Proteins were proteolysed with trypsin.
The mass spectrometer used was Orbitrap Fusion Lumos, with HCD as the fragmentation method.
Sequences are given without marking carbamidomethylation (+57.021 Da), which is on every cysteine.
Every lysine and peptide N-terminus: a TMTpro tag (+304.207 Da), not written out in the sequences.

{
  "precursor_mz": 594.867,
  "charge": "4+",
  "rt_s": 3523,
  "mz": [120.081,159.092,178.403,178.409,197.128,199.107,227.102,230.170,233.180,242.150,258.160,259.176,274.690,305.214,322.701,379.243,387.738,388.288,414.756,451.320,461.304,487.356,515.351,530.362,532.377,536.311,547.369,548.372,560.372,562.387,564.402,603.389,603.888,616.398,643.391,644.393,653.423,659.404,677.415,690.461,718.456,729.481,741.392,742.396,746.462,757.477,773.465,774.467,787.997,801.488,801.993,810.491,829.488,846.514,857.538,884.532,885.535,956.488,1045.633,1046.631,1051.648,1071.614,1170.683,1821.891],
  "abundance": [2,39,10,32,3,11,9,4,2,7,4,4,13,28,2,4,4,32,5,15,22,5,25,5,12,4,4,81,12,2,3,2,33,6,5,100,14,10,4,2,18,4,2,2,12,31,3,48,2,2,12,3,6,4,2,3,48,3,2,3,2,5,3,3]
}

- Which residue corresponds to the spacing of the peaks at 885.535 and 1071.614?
  The gap comes to 186.079. The residue that fits is tryptophan (W), residue mass 186.079.

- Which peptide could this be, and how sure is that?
  1. PIEIQWVKPEPK: 99%

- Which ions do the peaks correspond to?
  y1 = 451.320 | y2 = 548.372 | y2^2 = 274.690 | y3 = 677.415 | y4 = 774.467 | y4^2 = 387.738 | y5^2 = 603.888 | y6^2 = 653.423 | y7^2 = 746.462 | y8^2 = 810.491 | b2 = 515.351 | b3 = 644.393 | b4 = 757.477 | b5 = 885.535 | b6 = 1071.614 | b7 = 1170.683 | b8^2 = 801.993 | y2-H2O = 530.362 | y3-H2O = 659.404 | y8-H2O^2 = 801.488 | a2 = 487.356 | a3 = 616.398 | a4 = 729.481 | a5 = 857.538 | internal PE-CO = 199.107 | internal PE = 227.102 | internal IQ = 242.150 | internal VK = 532.377 | internal WVK = 718.456 | internal QWVK = 846.514 | Imm-W = 159.092 | whole tag = 305.214

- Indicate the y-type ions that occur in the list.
  y1, y2, y3, y4, y5, y6, y7 and y8.